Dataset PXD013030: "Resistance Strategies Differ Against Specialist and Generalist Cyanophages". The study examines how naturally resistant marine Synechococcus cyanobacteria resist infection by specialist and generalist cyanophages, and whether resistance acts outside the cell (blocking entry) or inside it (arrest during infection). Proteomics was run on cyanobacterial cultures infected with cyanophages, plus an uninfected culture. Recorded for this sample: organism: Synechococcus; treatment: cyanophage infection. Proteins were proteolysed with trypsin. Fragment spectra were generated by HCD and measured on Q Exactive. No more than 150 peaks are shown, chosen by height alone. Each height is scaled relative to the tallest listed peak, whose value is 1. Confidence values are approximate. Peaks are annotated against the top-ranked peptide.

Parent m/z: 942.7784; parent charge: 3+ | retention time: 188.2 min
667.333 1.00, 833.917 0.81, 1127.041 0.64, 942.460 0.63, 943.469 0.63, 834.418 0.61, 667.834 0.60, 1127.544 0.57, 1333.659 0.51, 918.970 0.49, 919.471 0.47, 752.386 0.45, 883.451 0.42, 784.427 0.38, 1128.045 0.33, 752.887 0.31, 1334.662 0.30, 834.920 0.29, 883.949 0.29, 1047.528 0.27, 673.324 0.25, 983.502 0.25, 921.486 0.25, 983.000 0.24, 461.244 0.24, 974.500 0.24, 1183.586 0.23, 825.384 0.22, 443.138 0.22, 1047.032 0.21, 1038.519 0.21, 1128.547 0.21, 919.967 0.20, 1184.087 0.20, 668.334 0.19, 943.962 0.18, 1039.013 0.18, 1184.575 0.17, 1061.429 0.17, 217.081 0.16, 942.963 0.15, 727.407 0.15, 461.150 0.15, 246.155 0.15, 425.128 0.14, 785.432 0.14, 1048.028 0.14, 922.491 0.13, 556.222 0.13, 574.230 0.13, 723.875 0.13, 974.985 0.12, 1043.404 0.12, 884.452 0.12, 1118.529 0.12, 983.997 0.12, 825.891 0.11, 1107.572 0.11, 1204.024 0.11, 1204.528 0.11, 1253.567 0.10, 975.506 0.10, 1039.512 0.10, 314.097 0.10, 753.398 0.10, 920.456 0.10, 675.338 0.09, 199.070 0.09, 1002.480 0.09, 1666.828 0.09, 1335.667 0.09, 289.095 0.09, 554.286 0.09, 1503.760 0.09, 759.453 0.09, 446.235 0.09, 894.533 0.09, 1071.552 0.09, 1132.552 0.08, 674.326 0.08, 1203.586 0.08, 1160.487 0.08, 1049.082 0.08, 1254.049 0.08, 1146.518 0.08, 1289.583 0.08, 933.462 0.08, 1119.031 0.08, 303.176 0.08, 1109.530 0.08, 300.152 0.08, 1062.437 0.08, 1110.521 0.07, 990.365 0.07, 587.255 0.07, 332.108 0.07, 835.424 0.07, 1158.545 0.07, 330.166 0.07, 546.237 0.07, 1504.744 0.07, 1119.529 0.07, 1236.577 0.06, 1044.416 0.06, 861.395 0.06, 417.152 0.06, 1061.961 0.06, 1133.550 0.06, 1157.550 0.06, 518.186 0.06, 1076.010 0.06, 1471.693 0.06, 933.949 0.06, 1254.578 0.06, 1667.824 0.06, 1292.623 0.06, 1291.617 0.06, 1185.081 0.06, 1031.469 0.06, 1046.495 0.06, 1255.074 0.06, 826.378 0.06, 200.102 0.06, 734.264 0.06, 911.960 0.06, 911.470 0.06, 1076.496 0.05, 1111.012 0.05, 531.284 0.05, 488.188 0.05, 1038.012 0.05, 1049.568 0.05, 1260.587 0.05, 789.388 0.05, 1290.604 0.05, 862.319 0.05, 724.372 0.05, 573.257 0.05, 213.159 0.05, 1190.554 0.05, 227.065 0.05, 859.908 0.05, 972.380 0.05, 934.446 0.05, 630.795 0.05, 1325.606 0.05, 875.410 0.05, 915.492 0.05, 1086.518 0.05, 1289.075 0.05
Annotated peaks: 246.16 y2 +AR; 446.24 y4 +AE; 727.41 y7 +PAI; 784.43 y8 +G; 921.49 y9 +H; 461.24 y9++; 1107.57 y10 +W; 554.29 y10++; 1333.66 y12 +PE; 667.33 y12++; 723.88 y13++ +L; 1503.76 y14 +G; 752.39 y14++; 1666.83 y15 +Y; 833.92 y15++; 883.45 y16++ +V; 918.97 y17++ +A; 983.00 y18++ +Q; 1047.03 y19++ +Q; 1127.04 y20++ +C[Carbamidomethyl]; 1183.59 y21++ +L; 1291.62 y23++ +SE; 332.11 b3 +EDS; 461.15 b4 +E; 574.23 b5 +L; 734.26 b6 +C[Carbamidomethyl]; 862.32 b7 +Q; 1160.49 b10 +QAV; 1038.52 y19-NH3++; 1118.53 y20-NH3++; 227.07 b2-H2O; 314.10 b3-H2O; 443.14 b4-H2O; 556.22 b5-H2O; 1043.40 b9-H2O; 217.08 a2; 546.24 a5; 200.10 int. QA; 289.10 int. C[Carbamidomethyl]Q; 330.17 int. SEL; 417.15 int. C[Carbamidomethyl]QQ; 488.19 int. C[Carbamidomethyl]QQA; 667.83 y12++ isotope; 668.33 y12++ 2nd isotope; 724.37 y13++ isotope; 752.89 y14++ isotope; 785.43 y8 isotope; 834.42 y15++ isotope; 834.92 y15++ 2nd isotope; 835.42 y15++ 3rd isotope; 883.95 y16++ isotope; 884.45 y16++ 2nd isotope; 919.47 y17++ isotope; 919.97 y17++ 2nd isotope; 922.49 y9 isotope; 983.50 y18++ isotope; 984.00 y18++ 2nd isotope; 1039.01 y19-NH3++ isotope; 1039.51 y19-NH3++ 2nd isotope; 1044.42 b9-H2O isotope; 1047.53 y19++ isotope; 1048.03 y19++ 2nd isotope; 1119.03 y20-NH3++ isotope; 1119.53 y20-NH3++ 2nd isotope; 1127.54 y20++ isotope; 1128.05 y20++ 2nd isotope; 1128.55 y20++ 3rd isotope; 1184.09 y21++ isotope; 1334.66 y12 isotope; 1335.67 y12 2nd isotope; 1667.82 y15 isotope
Possible sequences:
1) EDSELC[Carbamidomethyl]QQAVYGLPEWHGPAIAEAR, 99%
PTMs: carbamidomethylation on C6 | Mass error: +1.9 ppm | Share of listed intensity explained: 67% | Cleavages seen: 18 of 24 | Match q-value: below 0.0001 | Stretches of unproven order: E1-D2, P14-E15, P19-I21, A22-E23, A24-R25